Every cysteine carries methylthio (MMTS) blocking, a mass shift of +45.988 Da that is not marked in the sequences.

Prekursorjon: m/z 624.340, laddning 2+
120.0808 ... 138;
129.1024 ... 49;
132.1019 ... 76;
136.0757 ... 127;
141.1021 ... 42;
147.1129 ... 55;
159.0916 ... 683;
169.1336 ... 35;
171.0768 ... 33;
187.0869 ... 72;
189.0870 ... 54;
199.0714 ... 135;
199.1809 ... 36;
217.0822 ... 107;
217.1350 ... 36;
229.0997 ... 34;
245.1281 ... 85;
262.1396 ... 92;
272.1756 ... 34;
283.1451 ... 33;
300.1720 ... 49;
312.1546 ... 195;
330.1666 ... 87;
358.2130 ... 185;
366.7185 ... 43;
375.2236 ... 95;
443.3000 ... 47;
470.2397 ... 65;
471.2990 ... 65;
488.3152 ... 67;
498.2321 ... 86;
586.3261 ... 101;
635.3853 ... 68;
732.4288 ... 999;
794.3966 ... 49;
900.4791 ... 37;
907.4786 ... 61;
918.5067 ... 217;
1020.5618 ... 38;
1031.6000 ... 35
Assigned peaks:
ion	m/z
y1 +K	147.1129
y2 +D	262.1396
y3 +I	375.2236
y6 +PFL	732.4288
y6²⁺	366.7185
y7 +W	918.5067
y8 +L	1031.6000
b2 +ES	217.0822
b3 +L	330.1666
y1-H2O	129.1024
b2-H2O	199.0714
b3-H2O	312.1546
b4-H2O	498.2321
a2	189.0870
int(PF-CO)	217.1350
int(PF)	245.1281
int(LW-CO)	272.1756
int(LW)	300.1720
int(PFL)	358.2130
int(PFLI)	471.2990
int(PFLID)	586.3261
immonium F	120.0808
immonium W	159.0916
Plausible peptides:
1. ESLWPFLIDK | firm
Modifications: none; Chemical formula: C61H90N12O16; Calculated mass: 1246.6598 Da; Protein's organism: Rattus norvegicus; Precursor neutral mass: 1246.665 Da; Residues whose order the peaks leave open: E1-S2, P5-L7

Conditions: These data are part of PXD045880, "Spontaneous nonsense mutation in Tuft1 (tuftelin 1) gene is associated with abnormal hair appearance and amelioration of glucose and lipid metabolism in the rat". Sample from Rattus norvegicus. Liver powder solubilised in 1% SDS, reduced with TCEP, alkylated with MMTS, SP4 cleanup, Lys-C/trypsin digestion, C18 desalting; 50 cm C18 nanoLC, 120 min gradient, Orbitrap Exploris 480 DDA with FAIMS (-40/-60 V). Conditions of this sample: strain: BXH6 recombinant inbred; material: liver; genotype: wild type. Proteolysis: trypsin. Instrument: Orbitrap Exploris 480 (fragmentation by HCD).